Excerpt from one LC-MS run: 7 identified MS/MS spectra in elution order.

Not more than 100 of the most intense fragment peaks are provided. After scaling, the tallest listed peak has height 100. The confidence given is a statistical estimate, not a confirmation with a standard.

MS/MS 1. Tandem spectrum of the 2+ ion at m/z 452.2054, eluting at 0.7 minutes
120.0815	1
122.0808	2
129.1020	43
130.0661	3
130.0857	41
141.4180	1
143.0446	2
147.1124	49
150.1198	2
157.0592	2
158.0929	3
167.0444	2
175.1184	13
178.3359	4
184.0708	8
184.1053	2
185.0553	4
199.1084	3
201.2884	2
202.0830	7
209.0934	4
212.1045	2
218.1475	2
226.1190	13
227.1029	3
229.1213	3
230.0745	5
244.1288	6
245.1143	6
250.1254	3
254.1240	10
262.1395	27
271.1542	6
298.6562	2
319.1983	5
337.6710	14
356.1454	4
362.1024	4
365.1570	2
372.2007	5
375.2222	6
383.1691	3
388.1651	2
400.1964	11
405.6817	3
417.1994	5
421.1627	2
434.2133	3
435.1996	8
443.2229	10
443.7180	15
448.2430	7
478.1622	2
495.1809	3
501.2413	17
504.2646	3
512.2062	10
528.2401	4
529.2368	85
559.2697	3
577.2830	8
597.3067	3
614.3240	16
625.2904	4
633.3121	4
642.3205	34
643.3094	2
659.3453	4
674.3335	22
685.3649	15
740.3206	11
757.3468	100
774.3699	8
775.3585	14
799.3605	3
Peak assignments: 147.1124 y1 +K; 218.1475 y2 +A; 319.1983 y3 +T; 448.2430 y4 +E; 577.2830 y5 +E; 674.3335 y6 +P; 337.6710 y6^2; 230.0745 b2 +ND; 129.1020 y1-H2O; 130.0857 y1-NH3; 559.2697 y5-H2O; 202.0830 a2; 356.1454 internal PEE
Peptide candidates:
1. NDPEETAK 99%
Likely also present: NREELDK (2+), giving 262.1395 y2; 375.2222 y3; 400.1964 b3; 504.2646 y4; 529.2368 b4; 633.3121 y5; 642.3205 b5; 757.3468 b6

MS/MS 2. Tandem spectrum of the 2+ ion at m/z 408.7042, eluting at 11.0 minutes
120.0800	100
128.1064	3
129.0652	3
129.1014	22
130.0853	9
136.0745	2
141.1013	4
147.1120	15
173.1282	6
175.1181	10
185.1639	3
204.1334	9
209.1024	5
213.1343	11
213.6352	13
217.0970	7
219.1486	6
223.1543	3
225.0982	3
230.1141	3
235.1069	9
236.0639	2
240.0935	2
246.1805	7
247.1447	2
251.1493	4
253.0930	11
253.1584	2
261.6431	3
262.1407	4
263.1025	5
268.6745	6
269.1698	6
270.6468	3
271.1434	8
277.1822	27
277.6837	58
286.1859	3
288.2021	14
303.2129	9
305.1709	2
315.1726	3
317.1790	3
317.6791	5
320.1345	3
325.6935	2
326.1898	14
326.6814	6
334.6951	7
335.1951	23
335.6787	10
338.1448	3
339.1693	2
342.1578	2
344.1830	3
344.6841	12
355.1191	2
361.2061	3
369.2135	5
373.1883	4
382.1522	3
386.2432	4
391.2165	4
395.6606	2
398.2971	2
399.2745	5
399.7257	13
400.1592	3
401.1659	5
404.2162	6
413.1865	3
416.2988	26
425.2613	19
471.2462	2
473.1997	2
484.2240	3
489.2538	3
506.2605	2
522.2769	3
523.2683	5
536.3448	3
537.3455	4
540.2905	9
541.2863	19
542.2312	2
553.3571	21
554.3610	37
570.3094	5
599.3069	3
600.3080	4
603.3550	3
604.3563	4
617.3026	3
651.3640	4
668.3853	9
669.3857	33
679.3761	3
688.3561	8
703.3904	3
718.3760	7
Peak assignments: 147.1120 y1 +K; 204.1334 y2 +G; 404.2162 y4 +AE; 271.1434 y5^2 +H; 373.1883 y7^2 +GF; 129.0652 b2 +AG; 413.1865 b4 +FH; 484.2240 b5 +A; 129.1014 y1-H2O; 130.0853 y1-NH3; 523.2683 y5-H2O; 120.0800 F immonium
Peptide candidates:
1. AGFHAEGK 99%

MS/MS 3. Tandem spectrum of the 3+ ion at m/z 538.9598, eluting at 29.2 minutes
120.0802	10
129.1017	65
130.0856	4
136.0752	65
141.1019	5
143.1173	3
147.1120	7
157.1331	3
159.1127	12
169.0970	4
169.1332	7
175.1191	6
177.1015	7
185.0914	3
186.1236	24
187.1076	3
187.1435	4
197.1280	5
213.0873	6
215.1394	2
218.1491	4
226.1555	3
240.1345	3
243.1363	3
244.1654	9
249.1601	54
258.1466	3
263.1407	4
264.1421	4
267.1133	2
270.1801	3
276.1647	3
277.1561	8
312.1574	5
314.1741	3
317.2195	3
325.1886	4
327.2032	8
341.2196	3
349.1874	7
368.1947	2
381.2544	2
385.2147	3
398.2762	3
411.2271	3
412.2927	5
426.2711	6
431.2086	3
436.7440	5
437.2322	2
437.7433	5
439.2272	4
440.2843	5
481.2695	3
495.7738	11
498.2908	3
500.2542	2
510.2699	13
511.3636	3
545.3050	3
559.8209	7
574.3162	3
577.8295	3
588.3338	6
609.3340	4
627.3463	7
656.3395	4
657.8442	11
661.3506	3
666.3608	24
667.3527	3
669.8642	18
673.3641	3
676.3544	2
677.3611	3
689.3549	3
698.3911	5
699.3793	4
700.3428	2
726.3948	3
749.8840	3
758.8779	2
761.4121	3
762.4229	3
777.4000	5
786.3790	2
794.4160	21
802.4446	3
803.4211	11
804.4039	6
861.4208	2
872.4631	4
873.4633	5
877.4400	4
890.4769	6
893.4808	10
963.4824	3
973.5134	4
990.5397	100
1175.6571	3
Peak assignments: 175.1191 y1 +R; 276.1647 y2 +T; 439.2272 y3 +Y; 510.2699 y4 +A; 609.3340 y5 +V; 666.3608 y6 +G; 794.4160 y7 +Q; 893.4808 y8 +V; 990.5397 y9 +P; 495.7738 y9^2; 559.8209 y10^2 +K; 1175.6571 y11 +G; 588.3338 y11^2; 669.8642 y12^2 +Y; 726.3948 y13^2 +I; 277.1561 b2 +YI; 411.2271 b7^2; 777.4000 y7-NH3; 973.5134 y9-NH3; 661.3506 b12-H2O^2; 249.1601 a2; 169.1332 internal PV-CO; 186.1236 internal GK; 197.1280 internal PV; 226.1555 internal KP; 325.1886 internal PVQ; 349.1874 internal YGK; 136.0752 Y immonium
Peptide candidates:
1. YIYGKPVQGVAYTR 99%

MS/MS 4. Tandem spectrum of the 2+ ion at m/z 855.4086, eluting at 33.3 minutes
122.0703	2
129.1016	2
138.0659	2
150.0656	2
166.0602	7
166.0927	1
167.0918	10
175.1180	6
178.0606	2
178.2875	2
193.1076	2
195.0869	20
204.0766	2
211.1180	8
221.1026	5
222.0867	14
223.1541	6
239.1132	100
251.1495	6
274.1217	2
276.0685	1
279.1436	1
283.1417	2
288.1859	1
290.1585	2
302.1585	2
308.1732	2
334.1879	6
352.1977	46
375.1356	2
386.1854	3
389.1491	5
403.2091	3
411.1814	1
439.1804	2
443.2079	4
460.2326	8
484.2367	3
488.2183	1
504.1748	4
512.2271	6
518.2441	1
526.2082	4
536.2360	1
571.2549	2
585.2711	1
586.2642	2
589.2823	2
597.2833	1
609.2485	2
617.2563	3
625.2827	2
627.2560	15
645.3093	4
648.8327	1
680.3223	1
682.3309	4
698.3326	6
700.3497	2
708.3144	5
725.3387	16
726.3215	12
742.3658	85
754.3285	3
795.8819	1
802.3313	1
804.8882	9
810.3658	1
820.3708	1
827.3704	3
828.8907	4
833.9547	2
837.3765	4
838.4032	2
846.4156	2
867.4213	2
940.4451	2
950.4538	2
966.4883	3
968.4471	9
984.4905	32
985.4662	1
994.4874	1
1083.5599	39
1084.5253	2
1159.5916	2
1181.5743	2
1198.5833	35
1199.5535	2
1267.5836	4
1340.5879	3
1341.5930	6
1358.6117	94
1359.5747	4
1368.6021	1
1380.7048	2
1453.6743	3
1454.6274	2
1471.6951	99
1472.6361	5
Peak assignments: 175.1180 y1 +R; 403.2091 y3 +PM; 460.2326 y4 +G; 645.3093 y6 +GQ; 742.3658 y7 +P; 984.4905 y9 +EI; 1083.5599 y10 +V; 1198.5833 y11 +D; 1358.6117 y12 +C(cam); 1471.6951 y13 +L; 804.8882 y14^2 +H; 239.1132 b2 +TH; 352.1977 b3 +L; 512.2271 b4 +C(cam); 627.2560 b5 +D; 726.3215 b6 +V; 968.4471 b8 +EI; 386.1854 y3-NH3; 443.2079 y4-NH3; 725.3387 y7-NH3; 966.4883 y9-H2O; 484.2367 y9-NH3^2; 1340.5879 y12-H2O; 1341.5930 y12-NH3; 1453.6743 y13-H2O; 795.8819 y14-H2O^2; 221.1026 b2-H2O; 334.1879 b3-H2O; 609.2485 b5-H2O; 708.3144 b6-H2O; 211.1180 a2; 223.1541 internal HL-CO; 251.1495 internal HL; 274.1217 internal LC(cam); 283.1417 internal PGQ; 389.1491 internal LC(cam)D; 411.1814 internal HLC(cam); 488.2183 internal LC(cam)DV; 504.1748 internal C(cam)DVE; 526.2082 internal HLC(cam)D
Peptide candidates:
1. THLC(cam)DVEIPGQGPMR 99%

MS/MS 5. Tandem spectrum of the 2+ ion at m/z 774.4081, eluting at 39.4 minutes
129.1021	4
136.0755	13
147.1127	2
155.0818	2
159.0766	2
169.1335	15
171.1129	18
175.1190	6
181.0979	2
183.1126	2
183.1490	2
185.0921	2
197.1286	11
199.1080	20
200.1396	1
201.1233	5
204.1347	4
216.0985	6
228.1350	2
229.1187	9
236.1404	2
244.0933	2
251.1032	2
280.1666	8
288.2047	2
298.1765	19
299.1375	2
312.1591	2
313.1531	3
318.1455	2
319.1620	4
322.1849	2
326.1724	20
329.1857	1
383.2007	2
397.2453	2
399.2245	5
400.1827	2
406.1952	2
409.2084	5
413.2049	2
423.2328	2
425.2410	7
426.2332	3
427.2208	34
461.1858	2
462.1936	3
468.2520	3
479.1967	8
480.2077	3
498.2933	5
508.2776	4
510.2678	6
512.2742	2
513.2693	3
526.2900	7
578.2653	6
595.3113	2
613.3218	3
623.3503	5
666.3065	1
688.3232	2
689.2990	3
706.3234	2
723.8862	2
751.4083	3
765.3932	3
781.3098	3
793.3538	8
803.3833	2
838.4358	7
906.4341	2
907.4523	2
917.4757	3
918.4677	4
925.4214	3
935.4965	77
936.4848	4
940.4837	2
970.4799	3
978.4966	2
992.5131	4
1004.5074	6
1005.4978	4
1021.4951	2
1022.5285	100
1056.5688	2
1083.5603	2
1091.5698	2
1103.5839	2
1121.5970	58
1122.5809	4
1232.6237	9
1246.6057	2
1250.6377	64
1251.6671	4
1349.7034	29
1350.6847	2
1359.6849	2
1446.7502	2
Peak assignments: 175.1190 y1 +R; 322.1849 y2 +F; 423.2328 y3 +T; 510.2678 y4 +S; 623.3503 y5 +L; 751.4083 y6 +Q; 838.4358 y7 +S; 935.4965 y8 +P; 468.2520 y8^2; 1022.5285 y9 +S; 1121.5970 y10 +V; 1250.6377 y11 +E; 1349.7034 y12 +V; 1446.7502 y13 +P; 723.8862 y13^2; 199.1080 b2 +TP; 298.1765 b3 +V; 427.2208 b4 +E; 526.2900 b5 +V; 613.3218 b6 +S; 917.4757 y8-H2O; 918.4677 y8-NH3; 1004.5074 y9-H2O; 1005.4978 y9-NH3; 1103.5839 y10-H2O; 1232.6237 y11-H2O; 181.0979 b2-H2O; 280.1666 b3-H2O; 409.2084 b4-H2O; 508.2776 b5-H2O; 595.3113 b6-H2O; 907.4523 b9-H2O; 171.1129 a2; 399.2245 a4; 498.2933 a5; 765.3932 p-H2O^2; 169.1335 internal PV-CO; 183.1126 internal LS-H2O; 185.0921 internal SP; 197.1286 internal PV; 201.1233 internal LS; 216.0985 internal SQ; 229.1187 internal VE; 313.1531 internal PSQ; 326.1724 internal PVE; 400.1827 internal SPSQ; 413.2049 internal EVSP; 425.2410 internal PVEV; 426.2332 internal PSQL; 512.2742 internal PVEVS; 513.2693 internal PSQLS
Peptide candidates:
1. TPVEVSPSQLSTFR 99%

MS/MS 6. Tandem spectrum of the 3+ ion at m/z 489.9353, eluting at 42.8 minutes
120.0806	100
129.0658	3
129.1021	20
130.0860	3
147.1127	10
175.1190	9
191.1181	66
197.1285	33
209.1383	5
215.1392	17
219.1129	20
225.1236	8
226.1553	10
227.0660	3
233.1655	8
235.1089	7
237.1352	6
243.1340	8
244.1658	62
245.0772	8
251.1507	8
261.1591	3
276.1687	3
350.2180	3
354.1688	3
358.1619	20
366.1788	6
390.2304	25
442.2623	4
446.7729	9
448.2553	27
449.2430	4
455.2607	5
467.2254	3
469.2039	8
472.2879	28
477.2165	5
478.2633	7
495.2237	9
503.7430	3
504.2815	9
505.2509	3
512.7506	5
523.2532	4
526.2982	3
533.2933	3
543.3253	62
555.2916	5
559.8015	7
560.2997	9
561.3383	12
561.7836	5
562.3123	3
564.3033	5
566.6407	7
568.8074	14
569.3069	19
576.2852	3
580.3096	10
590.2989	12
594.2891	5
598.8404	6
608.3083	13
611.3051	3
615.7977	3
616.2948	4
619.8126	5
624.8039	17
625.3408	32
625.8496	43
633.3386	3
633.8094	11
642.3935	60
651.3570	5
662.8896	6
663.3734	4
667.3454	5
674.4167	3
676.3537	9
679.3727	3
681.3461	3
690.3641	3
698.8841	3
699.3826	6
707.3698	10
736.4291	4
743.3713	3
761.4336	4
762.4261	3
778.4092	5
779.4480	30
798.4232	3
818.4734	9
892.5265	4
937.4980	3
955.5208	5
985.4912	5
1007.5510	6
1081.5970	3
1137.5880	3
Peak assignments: 175.1190 y1 +R; 472.2879 y4 +PSL; 543.3253 y5 +A; 642.3935 y6 +V; 779.4480 y7 +H; 390.2304 y7^2; 446.7729 y8^2 +L; 504.2815 y9^2 +D; 568.8074 y10^2 +E; 698.8841 y12^2 +FL; 219.1129 b2 +AF; 455.2607 y4-NH3; 526.2982 y5-NH3; 761.4336 y7-H2O; 762.4261 y7-NH3; 559.8015 y10-H2O^2; 560.2997 y10-NH3^2; 690.3641 y12-NH3^2; 191.1181 a2; 209.1383 internal HV-CO; 215.1392 internal LE-CO; 225.1236 internal LE-H2O; 227.0660 internal ED-H2O; 233.1655 internal FL-CO; 237.1352 internal HV; 243.1340 internal LE; 245.0772 internal ED; 251.1507 internal LH; 261.1591 internal FL; 350.2180 internal LHV; 358.1619 internal LED; 366.1788 internal DLH; 495.2237 internal EDLH; 120.0806 F immonium
Peptide candidates:
1. AFLEDLHVAPSLR 99%

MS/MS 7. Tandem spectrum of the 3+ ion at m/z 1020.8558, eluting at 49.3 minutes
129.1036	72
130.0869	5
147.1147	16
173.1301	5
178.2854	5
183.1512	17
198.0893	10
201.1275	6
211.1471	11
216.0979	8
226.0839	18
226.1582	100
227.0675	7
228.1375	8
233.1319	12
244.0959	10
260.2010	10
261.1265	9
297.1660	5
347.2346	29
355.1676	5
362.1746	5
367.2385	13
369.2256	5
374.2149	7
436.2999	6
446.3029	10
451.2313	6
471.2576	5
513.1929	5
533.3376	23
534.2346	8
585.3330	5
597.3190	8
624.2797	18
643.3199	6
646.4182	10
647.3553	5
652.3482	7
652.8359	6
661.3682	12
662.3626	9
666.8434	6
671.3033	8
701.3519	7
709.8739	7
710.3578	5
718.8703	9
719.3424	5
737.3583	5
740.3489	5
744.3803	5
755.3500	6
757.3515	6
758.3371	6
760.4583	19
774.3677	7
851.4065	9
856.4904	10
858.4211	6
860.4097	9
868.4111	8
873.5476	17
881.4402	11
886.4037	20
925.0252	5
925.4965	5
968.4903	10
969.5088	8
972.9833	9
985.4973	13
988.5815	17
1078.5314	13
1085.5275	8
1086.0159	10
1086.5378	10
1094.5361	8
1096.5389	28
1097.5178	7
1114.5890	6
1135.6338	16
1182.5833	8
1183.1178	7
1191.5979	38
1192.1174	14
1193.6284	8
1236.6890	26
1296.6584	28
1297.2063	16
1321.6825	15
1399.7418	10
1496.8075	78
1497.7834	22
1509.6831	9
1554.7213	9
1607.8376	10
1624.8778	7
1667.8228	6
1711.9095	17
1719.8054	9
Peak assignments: 147.1147 y1 +K; 260.2010 y2 +L; 347.2346 y3 +S; 446.3029 y4 +V; 533.3376 y5 +S; 646.4182 y6 +L; 760.4583 y7 +N; 873.5476 y8 +I; 988.5815 y9 +D; 1135.6338 y10 +F; 1236.6890 y11 +T; 1399.7418 y12 +Y; 1496.8075 y13 +P; 1624.8778 y14 +Q; 1711.9095 y15 +S; 1191.5979 y20^2; 1296.6584 y22^2 +PL; 244.0959 b2 +QD; 718.8703 b12^2; 1094.5361 b18^2; 129.1036 y1-H2O; 130.0869 y1-NH3; 1607.8376 y14-NH3; 1182.5833 y20-H2O^2; 226.0839 b2-H2O; 227.0675 b2-NH3; 451.2313 b4-H2O; 661.3682 b6-H2O; 662.3626 b6-NH3; 666.8434 b11-NH3^2; 710.3578 b12-NH3^2; 774.3677 b13-NH3^2; 1085.5275 b18-H2O^2; 1086.0159 b18-NH3^2; 216.0979 a2; 362.1746 internal PYT; 513.1929 internal C(cam)HSQ; 671.3033 internal PYLC(cam)H; 737.3583 internal PYTFDI; 744.3803 internal PLPYLC(cam); 758.3371 internal PYLC(cam)HS
Peptide candidates:
1. QDPKPLPYLC(cam)HSQPYTFDINLSVSLK 99%

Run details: Derived from Mus musculus. The sample: material: liver; extract: carbamyl-lysine peptide immunoenrichment. Digestion enzyme: trypsin. The instrument in this experiment was Orbitrap Fusion Lumos; ions were fragmented by HCD.